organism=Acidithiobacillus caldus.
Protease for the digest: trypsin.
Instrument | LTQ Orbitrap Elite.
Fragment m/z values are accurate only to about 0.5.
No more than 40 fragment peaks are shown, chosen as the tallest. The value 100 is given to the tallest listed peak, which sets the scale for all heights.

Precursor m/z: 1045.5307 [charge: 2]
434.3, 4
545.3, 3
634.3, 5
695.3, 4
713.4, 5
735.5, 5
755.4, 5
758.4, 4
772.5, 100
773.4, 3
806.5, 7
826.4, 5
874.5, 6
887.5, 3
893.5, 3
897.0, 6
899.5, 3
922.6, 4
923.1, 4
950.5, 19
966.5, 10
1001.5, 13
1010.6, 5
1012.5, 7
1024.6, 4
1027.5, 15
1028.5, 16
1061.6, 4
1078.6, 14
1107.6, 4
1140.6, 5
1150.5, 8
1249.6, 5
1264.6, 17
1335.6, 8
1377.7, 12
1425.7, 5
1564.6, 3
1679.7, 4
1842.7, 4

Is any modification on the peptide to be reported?
Nope.

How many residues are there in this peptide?
A total of 20 residues.

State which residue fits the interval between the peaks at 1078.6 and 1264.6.
They sit 186.0 apart, and that matches tryptophan (W) (residue mass 186.1).

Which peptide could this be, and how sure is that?
AILLDGGDAWQGSATSLWTK (confidence 0.99)

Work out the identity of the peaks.
y3 at 434.3 | y5 at 634.3 | y6 at 735.5 | y7 at 806.5 | y8 at 893.5 | y9 at 950.5 | y10 at 1078.6 | y11 at 1264.6 | y12 at 1335.6 | y16 at 1679.7 | y17++ at 897.0 | b8 at 755.4 | b9 at 826.4 | b10 at 1012.5 | b11 at 1140.6 | y10-NH3 at 1061.6

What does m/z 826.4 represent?
The signal at m/z 826.4 is annotated b9: the first 9 residues (AILLDGGDA), charge 1+.

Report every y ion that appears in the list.
y3, y5, y6, y7, y8, y9, y10, y11, y12, y16 and y17.

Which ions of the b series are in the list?
b8, b9, b10 and b11.